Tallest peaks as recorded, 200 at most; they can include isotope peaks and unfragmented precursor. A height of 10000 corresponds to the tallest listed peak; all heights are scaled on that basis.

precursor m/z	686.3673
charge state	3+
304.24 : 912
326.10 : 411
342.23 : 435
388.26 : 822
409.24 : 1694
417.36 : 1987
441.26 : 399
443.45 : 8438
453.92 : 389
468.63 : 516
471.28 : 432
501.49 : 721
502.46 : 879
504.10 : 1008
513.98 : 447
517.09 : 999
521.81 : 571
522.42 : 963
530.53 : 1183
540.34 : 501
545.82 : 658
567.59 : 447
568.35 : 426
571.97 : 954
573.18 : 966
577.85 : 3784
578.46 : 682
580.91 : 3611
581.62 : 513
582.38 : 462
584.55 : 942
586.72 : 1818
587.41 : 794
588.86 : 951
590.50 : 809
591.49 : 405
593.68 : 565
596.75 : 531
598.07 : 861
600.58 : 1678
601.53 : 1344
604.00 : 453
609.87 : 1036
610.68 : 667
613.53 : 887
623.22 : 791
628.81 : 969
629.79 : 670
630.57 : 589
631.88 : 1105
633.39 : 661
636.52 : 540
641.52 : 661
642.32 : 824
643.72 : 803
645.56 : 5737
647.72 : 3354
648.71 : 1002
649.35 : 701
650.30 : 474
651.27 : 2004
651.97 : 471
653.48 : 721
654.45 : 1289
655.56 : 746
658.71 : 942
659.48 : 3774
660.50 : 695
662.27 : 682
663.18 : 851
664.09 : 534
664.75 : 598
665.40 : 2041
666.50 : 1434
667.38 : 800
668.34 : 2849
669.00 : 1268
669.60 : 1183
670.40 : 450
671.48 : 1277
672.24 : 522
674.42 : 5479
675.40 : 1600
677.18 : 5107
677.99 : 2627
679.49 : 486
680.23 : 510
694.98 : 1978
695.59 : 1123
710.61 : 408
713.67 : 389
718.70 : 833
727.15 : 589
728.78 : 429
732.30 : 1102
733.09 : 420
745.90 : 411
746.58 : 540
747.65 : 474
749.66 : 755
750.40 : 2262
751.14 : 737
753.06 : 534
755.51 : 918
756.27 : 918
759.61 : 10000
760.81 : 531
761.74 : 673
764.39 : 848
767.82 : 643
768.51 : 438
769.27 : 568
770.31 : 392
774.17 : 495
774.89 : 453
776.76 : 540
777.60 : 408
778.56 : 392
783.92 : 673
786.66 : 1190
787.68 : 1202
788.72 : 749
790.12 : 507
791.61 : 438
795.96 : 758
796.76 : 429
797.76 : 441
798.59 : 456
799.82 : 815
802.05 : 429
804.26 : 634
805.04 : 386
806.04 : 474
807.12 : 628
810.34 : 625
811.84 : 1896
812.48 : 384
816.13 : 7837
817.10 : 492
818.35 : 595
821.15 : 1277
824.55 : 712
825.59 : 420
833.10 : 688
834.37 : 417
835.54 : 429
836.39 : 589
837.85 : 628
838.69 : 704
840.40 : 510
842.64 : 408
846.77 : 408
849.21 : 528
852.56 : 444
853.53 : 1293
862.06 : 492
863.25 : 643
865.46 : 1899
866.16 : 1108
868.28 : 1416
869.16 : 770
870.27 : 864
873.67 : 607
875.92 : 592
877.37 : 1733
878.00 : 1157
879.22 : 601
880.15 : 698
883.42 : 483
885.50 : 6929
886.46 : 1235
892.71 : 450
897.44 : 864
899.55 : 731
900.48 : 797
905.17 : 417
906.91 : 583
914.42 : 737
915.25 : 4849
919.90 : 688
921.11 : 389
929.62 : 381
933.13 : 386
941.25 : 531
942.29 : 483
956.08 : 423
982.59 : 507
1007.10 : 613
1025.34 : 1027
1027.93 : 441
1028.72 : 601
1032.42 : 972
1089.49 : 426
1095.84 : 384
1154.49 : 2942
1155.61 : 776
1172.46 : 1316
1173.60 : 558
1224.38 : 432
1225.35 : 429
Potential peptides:
1) EVVVLEVEKM(+15.99)PEEILER - very strong
PTMs: oxidation on M10
Calculated mass: 2056.0762 Da
Mass error: +1.9 ppm
Matched intensity: 33%
Bonds covered: 13 of 16
Measured neutral mass: 2056.080 Da
Residues whose order the peaks leave open: E1-V2, P11-E12, E16-R17
Fragment assignments: y2 = 304.24, b4-H2O = 409.24, y3 = 417.36, y7(2+) = 443.45, y8(2+) = 517.09, b5-H2O = 522.42, y4 = 530.53, b5 = 540.34, y9(2+) = 580.91, y10(2+) = 645.56, y5 = 659.48, y5 iso1 = 660.50, b6 = 669.60, y11(2+) = 694.98, y12(2+) = 759.61, b13(2+) = 764.39, b7 = 768.51, y13(2+) = 816.13, b14(2+) = 821.15, y14(2+) = 865.46, y7 = 885.50, y7 iso1 = 886.46, b8 = 897.44, y15(2+) = 915.25, y8 = 1032.42

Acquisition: Organisms in this study: Bathymodiolus thermophilus and Bathymodiolus azoricus. Conditions of this sample: material: gill tissue. Digestion of the proteins employed trypsin. Expect fragment mass errors of up to 0.5 m/z.